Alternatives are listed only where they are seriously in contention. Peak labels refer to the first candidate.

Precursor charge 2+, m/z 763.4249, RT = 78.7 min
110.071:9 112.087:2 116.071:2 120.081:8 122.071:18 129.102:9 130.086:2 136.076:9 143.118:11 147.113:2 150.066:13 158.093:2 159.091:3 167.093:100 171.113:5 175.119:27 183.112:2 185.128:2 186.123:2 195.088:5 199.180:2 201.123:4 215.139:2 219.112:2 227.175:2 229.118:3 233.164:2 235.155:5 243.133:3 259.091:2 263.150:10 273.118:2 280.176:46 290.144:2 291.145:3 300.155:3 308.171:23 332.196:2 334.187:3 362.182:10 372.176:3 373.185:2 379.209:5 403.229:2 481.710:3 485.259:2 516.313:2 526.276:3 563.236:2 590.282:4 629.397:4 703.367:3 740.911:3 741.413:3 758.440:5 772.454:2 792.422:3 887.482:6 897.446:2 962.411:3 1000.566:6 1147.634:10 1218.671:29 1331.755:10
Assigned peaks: 175.119 is y1; 290.144 is y2; 403.229 is y3; 516.313 is y4; 629.397 is y5; 758.440 is y6; 887.482 is y7; 1000.566 is y8; 1147.634 is y9; 1218.671 is y10; 1331.755 is y11; 195.088 is b1; 308.171 is b2; 379.209 is b3; 526.276 is b4; 897.446 is b7; 158.093 is y1-NH3; 273.118 is y2-NH3; 741.413 is y6-NH3; 167.093 is a1; 280.176 is a2; 185.128 is int(LA); 199.180 is int(IL-CO); 201.123 is int(LD-CO); 215.139 is int(IE-CO); 219.112 is int(AF); 227.175 is int(IL); 229.118 is int(LD); 243.133 is int(IE); 259.091 is int(EE); 332.196 is int(LAF); 372.176 is int(IEE); 485.259 is int(IEEI); 110.071 is immonium H; 112.087 is immonium R-NH3; 120.081 is immonium F
Potential peptides:
- [Carbamidomethyl]-HLAFIEEILLDR (75%)
- H[Carbamidomethyl]LAFIEEILLDR (15%)
Protein: Pyruvate dehydrogenase complex repressor (pdhR, P0ACM1); Location: 224-235; Taxon: Escherichia coli

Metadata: Origin (species): Escherichia coli. Proteolytic enzyme: trypsin. Setup: Q Exactive, HCD.